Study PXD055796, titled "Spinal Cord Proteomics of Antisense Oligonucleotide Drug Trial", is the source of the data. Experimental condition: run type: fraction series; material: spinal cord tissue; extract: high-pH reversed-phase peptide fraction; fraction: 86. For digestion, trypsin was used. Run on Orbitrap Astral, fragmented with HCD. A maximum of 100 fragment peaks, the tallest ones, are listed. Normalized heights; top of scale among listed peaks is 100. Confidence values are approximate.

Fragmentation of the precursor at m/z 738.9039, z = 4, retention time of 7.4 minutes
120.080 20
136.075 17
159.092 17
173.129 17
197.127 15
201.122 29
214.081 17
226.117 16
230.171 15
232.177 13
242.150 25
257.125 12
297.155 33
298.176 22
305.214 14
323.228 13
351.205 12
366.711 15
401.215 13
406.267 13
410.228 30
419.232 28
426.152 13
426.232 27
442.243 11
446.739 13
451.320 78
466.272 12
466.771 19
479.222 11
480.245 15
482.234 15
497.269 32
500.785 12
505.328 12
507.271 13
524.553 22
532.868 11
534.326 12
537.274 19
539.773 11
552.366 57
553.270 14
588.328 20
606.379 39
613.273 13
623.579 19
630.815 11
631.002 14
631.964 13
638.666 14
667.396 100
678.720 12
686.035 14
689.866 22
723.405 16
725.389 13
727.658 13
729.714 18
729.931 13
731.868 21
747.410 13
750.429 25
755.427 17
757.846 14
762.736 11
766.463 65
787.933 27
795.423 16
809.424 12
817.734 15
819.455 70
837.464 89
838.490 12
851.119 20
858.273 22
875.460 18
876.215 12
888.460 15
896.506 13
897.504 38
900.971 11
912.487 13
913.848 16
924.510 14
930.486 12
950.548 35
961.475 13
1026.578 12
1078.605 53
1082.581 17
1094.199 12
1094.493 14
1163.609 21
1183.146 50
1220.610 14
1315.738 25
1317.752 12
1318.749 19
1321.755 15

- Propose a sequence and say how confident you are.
  [TMTpro]-TVTSGSIQPVTQAPQAGQMVDTK[TMTpro] (very strong)

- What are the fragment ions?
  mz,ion
451.320,y1
552.366,y2
667.396,y3
766.463,y4
897.504,y5
1082.581,y7
689.866,y10^2
725.389,y11^2
406.267,b1
505.328,b2
606.379,b3
750.429,b5
837.464,b6
950.548,b7
1078.605,b8
819.455,b6-H2O
257.125,int. QAG
297.155,int. QAP
298.176,int. PVT
426.232,int. SIQP
482.234,int. PQAGQ
497.269,int. PVTQA
613.273,int. PQAGQM
305.214,cleaved tag

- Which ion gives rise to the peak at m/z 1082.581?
  Ion y7 is the peak at m/z 1082.581: the last 7 residues (GQMVDTK), charge 1+.

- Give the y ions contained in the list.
  y1, y2, y3, y4, y5, y7, y10 and y11.

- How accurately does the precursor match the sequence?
  That is an error of -0.6 ppm, since the calculated m/z is 738.9044.

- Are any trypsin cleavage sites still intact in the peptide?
  Missed cleavages: none.